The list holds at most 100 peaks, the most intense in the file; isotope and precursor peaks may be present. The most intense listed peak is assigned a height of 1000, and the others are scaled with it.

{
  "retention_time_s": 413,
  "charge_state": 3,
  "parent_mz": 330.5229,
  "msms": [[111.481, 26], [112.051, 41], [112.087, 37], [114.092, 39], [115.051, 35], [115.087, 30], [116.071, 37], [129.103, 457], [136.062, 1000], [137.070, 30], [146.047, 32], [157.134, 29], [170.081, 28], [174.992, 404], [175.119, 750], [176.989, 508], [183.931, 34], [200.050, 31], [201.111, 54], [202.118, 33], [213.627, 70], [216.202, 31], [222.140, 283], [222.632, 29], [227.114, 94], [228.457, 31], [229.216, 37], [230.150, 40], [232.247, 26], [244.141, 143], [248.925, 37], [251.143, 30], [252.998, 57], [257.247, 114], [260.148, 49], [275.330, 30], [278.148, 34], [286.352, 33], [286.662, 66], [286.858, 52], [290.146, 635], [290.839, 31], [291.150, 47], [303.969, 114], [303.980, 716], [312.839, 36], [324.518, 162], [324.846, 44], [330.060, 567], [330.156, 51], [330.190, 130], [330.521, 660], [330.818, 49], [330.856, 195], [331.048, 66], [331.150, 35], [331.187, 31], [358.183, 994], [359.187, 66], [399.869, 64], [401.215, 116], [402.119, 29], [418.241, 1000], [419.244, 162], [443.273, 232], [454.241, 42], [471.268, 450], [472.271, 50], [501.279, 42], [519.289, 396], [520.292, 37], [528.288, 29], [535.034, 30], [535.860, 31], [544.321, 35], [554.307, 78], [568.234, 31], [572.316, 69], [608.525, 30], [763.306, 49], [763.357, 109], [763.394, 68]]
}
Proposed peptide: SRNLTKDR [near certain, 99%]
Formula: C39H72N16O14; Bonds covered: 6 of 7; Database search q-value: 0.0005; From protein: Ribonuclease pancreatic (RNASE1, P61823); Location: 58-65; Species: Bos taurus; Neutral mass: 988.547 Da
Ions assigned: y1+ 175.12, y2+ 290.15, y3+ 418.24, y4+ 519.29, y4++ 260.15, b2+ 244.14, b3+ 358.18, b4+ 471.27, b5+ 572.32, b5++ 286.66, y3-NH3+ 401.22, y3-NH3++ 201.11, y4-H2O+ 501.28, y4-H2O++ 251.14, b2-NH3+ 227.11, b4-NH3+ 454.24, b5-H2O+ 554.31, b5-NH3++ 278.15, a4+ 443.27, a5+ 544.32, precursor-H2O+++ 324.52, precursor-NH3+++ 324.85, precursor+++ 330.52, internal TK 230.15, imm(R-NH3) 112.09, y2+ iso1 291.15, precursor+++ iso1 330.86, precursor+++ iso2 331.19, b3+ iso1 359.19, y3+ iso1 419.24, b4+ iso1 472.27, y4+ iso1 520.29

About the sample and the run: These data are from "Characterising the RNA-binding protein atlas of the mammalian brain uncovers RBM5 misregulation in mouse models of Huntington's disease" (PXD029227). Sample organism: Mus musculus. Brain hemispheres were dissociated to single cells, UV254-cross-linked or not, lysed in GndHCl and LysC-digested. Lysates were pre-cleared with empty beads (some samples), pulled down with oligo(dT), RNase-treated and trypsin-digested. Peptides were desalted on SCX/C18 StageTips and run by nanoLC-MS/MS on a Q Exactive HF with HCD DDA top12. Sample conditions: material: brain hemisphere dissociated cells; genotype: wild type (R6/2 littermate); treatment: not cross-linked; extract: oligo(dT) pull-down of RNA-bound peptides; method: Q Exactive HF, C18 nanoLC, DDA. For digestion, trypsin was used. Fragmentation used: HCD.